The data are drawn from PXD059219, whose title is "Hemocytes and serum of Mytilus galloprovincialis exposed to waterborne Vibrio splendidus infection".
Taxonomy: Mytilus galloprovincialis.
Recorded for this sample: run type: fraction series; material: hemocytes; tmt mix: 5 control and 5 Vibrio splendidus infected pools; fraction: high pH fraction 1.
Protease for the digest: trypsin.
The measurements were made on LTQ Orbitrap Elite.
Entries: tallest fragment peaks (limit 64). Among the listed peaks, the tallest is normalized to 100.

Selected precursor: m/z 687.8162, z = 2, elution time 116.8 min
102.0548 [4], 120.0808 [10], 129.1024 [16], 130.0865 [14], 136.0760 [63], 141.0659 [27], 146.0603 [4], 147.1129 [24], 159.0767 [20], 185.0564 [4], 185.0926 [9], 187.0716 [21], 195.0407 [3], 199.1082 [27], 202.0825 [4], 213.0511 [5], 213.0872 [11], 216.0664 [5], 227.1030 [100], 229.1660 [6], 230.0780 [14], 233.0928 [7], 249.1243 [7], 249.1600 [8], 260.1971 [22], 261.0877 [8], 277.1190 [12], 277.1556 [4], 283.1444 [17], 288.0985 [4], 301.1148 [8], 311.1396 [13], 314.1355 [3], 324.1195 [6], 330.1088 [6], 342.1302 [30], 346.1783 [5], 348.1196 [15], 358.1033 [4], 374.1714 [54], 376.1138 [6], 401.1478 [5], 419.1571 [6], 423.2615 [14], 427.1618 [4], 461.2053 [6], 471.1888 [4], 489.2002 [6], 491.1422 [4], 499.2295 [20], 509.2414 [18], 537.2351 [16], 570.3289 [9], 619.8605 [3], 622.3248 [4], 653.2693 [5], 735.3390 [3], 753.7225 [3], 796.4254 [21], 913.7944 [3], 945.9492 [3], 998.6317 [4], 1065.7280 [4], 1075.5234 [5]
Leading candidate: ADNYDPEFYLK
Conf.: very strong, 99%
Molecular formula: C64H87N13O21
Calculated monoisotopic mass: 1373.6139 Da
Error: +2.8 ppm
Cleavages seen: 7 of 10
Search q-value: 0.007
Protein match: Uncharacterized protein (MGAL_10B067178, A0A8B6BNE8)
Observed mass: 1373.618 Da
Stretches of unproven order: A1-D2, Y4-D5, P6-E7
Annotation:
136.0760: imm(Y)
374.1714: internal PEF
342.1302: internal DPE
147.1129: y1
260.1971: y2
187.0716: b2
796.4254: y6
159.0767: a2
129.1024: y1-H2O
537.2351: internal PEFY
423.2615: y3
130.0865: y1-NH3
120.0808: imm(F)
570.3289: y4
301.1148: b3
489.2002: internal DPEF
324.1195: internal DPE-H2O
102.0548: imm(E)